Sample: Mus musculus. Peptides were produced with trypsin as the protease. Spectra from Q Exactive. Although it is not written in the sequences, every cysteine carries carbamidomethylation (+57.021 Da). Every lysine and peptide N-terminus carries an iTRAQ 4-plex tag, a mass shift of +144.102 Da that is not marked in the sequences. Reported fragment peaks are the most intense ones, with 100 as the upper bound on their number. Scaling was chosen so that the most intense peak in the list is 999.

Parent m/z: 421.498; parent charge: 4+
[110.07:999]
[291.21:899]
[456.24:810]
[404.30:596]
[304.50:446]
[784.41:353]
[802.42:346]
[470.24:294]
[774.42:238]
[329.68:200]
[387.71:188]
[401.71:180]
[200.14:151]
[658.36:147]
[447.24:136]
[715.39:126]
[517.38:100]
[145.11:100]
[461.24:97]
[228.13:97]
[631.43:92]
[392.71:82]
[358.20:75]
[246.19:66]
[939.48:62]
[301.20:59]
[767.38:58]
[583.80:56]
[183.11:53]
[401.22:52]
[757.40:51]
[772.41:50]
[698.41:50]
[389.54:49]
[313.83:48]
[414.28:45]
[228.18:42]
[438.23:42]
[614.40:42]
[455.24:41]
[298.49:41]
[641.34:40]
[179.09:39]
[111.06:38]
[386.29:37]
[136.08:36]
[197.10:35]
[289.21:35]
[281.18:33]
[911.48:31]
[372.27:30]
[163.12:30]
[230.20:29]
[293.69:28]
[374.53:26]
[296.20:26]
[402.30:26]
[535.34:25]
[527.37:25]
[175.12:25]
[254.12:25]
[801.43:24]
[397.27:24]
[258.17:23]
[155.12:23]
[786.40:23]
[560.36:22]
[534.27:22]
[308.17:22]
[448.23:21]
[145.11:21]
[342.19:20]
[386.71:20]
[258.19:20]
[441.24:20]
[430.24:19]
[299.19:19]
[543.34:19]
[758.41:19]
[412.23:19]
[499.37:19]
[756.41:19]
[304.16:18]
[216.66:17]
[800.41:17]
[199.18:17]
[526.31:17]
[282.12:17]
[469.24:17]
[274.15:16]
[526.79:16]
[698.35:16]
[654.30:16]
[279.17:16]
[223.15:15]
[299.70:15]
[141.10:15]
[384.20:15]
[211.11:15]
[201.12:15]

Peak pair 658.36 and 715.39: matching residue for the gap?
Observed 57.03, residue mass 57.02, matched to glycine (G).

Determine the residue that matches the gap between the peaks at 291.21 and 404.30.
Observed difference: 113.09. Matching residue: leucine or isoleucine (L/I). Residue mass: 113.08.

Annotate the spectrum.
[(291.21, "y(1) +K"), (404.30, "y(2) +I"), (517.38, "y(3) +I"), (631.43, "y(4) +N"), (258.19, "b(1) +I"), (543.34, "b(3) +RE"), (658.36, "b(4) +D"), (329.68, "b(4)++"), (715.39, "b(5) +G"), (358.20, "b(5)++"), (802.42, "b(6) +S"), (401.71, "b(6)++"), (939.48, "b(7) +H"), (470.24, "b(7)++"), (313.83, "b(7)+++"), (526.79, "b(8)++ +I"), (583.80, "b(9)++ +N"), (389.54, "b(9)+++"), (386.29, "y(2)-H2O"), (499.37, "y(3)-H2O"), (614.40, "y(4)-NH3"), (397.27, "b(2)-NH3"), (526.31, "b(3)-NH3"), (641.34, "b(4)-NH3"), (784.41, "b(6)-H2O"), (392.71, "b(6)-H2O++"), (461.24, "b(7)-H2O++"), (230.20, "a(1)"), (774.42, "a(6)"), (911.48, "a(7)"), (200.14, "internal IN-CO"), (228.13, "internal IN"), (282.12, "internal GSH"), (110.07, "imm(H)"), (145.11, "intact tag")]

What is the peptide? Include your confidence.
IREDGSHINIIK
Confidence in the match: very high
Not ruled out: n/a